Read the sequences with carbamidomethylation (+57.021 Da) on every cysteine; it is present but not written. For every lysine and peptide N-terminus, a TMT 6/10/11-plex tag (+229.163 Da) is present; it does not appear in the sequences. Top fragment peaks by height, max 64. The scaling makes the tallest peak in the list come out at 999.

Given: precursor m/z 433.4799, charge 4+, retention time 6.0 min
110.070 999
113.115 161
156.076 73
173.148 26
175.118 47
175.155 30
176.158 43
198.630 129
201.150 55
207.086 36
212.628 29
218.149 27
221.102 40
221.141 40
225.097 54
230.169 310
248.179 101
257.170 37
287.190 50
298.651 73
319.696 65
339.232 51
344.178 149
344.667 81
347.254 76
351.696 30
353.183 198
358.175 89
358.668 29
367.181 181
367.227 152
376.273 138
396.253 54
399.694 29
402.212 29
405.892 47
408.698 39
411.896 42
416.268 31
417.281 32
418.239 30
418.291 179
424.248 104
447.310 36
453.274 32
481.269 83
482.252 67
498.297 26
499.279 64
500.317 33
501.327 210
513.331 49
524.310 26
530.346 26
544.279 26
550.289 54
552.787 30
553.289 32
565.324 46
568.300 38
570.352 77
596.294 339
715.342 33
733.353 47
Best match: GHQTQDHQGHK (prob. 65%)
Precursor neutral mass: 1729.890 Da
Peaks accounted for:
| m/z | ion |
|---|---|
| 110.070 | imm(H) |
| 230.169 | intact tag |
| 376.273 | y1 |
| 424.248 | b2 |
| 570.352 | y3 |
| 396.253 | a2 |
| 287.190 | b1 |
| 513.331 | y2 |
| 257.170 | y2++ |
| 418.239 | y5++ |
| 212.628 | b2++ |
| 524.310 | a3 |

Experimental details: Protein digestion was performed with trypsin. Frag. method: HCD.